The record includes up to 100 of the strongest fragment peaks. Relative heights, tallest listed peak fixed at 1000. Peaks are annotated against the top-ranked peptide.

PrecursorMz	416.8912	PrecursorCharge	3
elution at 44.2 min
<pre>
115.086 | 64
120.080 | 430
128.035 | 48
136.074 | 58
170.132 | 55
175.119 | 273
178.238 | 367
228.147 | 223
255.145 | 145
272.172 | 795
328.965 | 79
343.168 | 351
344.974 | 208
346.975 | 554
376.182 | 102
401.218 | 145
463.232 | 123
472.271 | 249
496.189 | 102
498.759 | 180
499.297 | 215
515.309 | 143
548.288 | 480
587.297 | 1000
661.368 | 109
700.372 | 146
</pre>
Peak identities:
mz,ion
120.080,imm(F)
175.119,y1
228.147,b2
255.145,y2-NH3
272.172,y2
401.218,y3
472.271,b4
548.288,y4
587.297,b5
661.368,y5
700.372,b6
Candidate: RAPFDLFEPR picked at isotope +1 [99%]
Modified residues: none | Theoretical neutral mass: 1246.6459 Da | Bond coverage: 7 of 9 | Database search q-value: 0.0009 | Order taken from the database: R1-A2, P3-F4

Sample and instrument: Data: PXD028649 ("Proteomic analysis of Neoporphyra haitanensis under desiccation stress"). This one is from Pyropia haitanensis. Sample details: material: thalli; treatment: hydrated (control). Proteins were cut into peptides with trypsin. For these measurements the instrument was Orbitrap Fusion Lumos and fragmentation was done by HCD.